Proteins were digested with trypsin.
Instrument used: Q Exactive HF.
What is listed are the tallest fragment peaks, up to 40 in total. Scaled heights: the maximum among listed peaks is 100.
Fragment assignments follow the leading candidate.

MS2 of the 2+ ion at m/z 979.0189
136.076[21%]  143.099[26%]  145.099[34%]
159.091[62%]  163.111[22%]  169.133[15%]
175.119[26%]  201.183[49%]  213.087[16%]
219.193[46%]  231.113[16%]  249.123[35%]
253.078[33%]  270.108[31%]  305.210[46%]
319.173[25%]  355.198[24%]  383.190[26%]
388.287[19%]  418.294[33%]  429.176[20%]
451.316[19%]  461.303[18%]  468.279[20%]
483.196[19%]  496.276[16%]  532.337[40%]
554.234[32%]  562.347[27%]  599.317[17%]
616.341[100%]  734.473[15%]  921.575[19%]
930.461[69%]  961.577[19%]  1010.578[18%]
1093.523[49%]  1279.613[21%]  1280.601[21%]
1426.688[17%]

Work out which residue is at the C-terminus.
R (arginine).

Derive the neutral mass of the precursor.
1956.023 Da [(m/z − 1.00728) × 2].

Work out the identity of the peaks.
y1 at 175.119, y3 at 319.173, y6 at 616.341, y9 at 930.461, y10 at 1093.523, y11 at 1279.613, y12 at 1426.688, b1 at 418.294, y6-NH3 at 599.317, imm Y at 136.076, imm W at 159.091, cleaved tag at 305.210

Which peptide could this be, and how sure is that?
[+304.2054]-LLFWYGQEPTVSGR
Confidence: confident, 99%

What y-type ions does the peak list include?
y1, y3, y6, y9, y10, y11 and y12.